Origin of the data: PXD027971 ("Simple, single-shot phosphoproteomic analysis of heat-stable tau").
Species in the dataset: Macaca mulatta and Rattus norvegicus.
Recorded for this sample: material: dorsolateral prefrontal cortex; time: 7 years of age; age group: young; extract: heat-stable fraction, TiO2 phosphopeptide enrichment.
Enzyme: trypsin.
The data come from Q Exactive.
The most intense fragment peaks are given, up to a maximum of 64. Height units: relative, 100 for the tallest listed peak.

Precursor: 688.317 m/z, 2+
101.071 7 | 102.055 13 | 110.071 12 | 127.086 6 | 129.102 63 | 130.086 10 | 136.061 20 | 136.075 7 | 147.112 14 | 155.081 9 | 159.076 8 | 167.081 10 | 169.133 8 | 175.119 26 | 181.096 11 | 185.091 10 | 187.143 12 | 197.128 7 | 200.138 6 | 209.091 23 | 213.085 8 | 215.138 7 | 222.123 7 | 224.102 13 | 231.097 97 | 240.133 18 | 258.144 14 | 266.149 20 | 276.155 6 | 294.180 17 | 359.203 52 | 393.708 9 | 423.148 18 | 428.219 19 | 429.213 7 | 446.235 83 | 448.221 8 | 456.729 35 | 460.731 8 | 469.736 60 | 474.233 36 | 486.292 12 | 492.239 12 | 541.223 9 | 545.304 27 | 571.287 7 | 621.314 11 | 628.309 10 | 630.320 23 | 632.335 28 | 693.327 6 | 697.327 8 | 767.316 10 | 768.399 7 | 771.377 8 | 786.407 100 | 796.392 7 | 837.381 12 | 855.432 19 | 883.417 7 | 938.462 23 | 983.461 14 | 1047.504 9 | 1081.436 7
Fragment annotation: 175.119 -> y1; 359.203 -> y3; 446.235 -> y4; 545.304 -> y5; 632.335 -> y6; 786.407 -> y8; 393.708 -> y8 2+; 209.091 -> b2; 429.213 -> y4-NH3; 768.399 -> y8-H2O; 855.432 -> y9-H3PO4; 492.239 -> b5-H3PO4; 181.096 -> a2; 294.180 -> a3; 101.071 -> Imm-Q
Candidate: [-17.0265]-QPLTS[+79.9663]PGSVSPSR
Reliability: 0.99
PTMs: cyclisation to pyroglutamate on the N-terminus and phosphorylation on S5
Calculated mass: 1374.6181 Da
Backbone bonds with an ion: 7 of 12
Precursor neutral mass: 1374.619 Da